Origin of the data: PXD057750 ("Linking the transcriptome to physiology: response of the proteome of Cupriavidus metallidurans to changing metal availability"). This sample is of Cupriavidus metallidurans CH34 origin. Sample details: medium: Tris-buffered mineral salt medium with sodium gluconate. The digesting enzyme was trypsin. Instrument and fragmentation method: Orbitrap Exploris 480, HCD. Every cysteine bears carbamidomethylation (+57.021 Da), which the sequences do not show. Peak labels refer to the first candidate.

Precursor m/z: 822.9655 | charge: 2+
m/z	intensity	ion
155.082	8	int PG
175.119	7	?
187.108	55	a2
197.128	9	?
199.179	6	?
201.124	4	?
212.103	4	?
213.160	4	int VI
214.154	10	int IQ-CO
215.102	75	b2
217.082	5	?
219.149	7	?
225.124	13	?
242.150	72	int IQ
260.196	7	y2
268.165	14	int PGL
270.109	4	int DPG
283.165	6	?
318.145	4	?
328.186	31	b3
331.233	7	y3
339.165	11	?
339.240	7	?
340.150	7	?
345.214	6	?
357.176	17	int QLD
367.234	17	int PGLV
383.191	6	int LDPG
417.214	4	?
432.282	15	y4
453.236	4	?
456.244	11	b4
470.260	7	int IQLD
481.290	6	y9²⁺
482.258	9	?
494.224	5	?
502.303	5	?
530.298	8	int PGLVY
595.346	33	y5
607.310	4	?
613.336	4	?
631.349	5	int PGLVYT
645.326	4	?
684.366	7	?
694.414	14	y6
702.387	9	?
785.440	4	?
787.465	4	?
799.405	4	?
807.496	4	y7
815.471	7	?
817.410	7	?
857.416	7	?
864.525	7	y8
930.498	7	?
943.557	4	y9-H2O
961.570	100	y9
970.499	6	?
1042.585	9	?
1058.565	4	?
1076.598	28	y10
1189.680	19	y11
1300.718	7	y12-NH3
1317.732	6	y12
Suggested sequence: DVIQLDPGLVYTALK
Confidence in the match: 99%
Modifications: none | Calculated mass: 1643.9134 Da | Mass error: +1.8 ppm | Cleavages seen: 12 of 14 | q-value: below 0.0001 | Measured neutral mass: 1643.916 Da | Stretches of unproven order: D1-V2, L14-K15